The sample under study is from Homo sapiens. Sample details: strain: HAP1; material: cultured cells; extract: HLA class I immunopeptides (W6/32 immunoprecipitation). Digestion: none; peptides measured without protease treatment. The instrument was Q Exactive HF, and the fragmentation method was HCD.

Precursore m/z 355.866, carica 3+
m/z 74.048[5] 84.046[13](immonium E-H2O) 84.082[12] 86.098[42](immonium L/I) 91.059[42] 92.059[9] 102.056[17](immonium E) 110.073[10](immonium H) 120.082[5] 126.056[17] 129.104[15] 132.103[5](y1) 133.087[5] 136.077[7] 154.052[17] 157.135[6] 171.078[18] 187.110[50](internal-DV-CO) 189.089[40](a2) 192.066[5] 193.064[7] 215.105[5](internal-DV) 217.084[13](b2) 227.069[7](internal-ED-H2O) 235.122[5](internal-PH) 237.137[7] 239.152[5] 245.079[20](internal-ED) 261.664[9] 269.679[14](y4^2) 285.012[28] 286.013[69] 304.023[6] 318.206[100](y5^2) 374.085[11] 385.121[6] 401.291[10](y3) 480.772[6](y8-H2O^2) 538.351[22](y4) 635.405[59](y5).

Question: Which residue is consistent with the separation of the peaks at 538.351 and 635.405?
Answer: They sit 97.054 apart, and that matches proline (P) (residue mass 97.053).

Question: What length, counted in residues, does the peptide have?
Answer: A total of 9 residues.

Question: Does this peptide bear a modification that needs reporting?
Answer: No, nothing to report.

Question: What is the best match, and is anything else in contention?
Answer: SEDVPHRLL - 0.99

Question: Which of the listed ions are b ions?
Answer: b2.

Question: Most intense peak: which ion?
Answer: m/z 318.206 represents y5^2, namely the last 5 residues (PHRLL), charge 2+.

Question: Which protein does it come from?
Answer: Integrator complex subunit 6 (INTS6, Q9UL03), residues 509 to 517.